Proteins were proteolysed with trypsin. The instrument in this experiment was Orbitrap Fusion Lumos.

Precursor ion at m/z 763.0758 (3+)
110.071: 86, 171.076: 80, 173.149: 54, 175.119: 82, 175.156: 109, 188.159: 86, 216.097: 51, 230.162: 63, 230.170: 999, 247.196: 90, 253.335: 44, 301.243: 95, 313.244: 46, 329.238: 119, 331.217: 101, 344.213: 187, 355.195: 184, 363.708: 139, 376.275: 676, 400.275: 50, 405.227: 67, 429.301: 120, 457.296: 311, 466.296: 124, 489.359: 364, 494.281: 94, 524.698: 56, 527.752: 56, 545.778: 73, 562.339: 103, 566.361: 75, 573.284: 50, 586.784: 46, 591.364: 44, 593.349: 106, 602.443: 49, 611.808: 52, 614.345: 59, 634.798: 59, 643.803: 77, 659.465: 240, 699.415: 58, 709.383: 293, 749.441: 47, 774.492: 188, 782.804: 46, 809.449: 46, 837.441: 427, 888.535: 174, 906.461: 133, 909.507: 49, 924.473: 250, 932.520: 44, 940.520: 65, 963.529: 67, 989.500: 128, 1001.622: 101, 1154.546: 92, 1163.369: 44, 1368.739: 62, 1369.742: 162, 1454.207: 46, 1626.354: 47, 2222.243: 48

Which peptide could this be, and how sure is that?
1) (tmt)-NIHDQSM(ox)TNINDGLLK(tmt) (confidence 99%)

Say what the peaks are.
* 110.071 = Imm-H
* 216.097 = internal-QS
* 230.170 = tag ion
* 344.213 = b1
* 355.195 = b4²⁺
* 376.275 = y1
* 429.301 = a2
* 457.296 = b2
* 489.359 = y2
* 566.361 = a3
* 586.784 = b8²⁺
* 602.443 = y3
* 634.798 = b9-H2O²⁺
* 643.803 = b9²⁺
* 659.465 = y4
* 709.383 = b4
* 774.492 = y5
* 809.449 = a5
* 837.441 = b5
* 888.535 = y6
* 906.461 = b6-H2O
* 924.473 = b6
* 1001.622 = y7
* 1154.546 = b8-H2O

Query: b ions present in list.
b1, b2, b4, b5, b6, b8 and b9.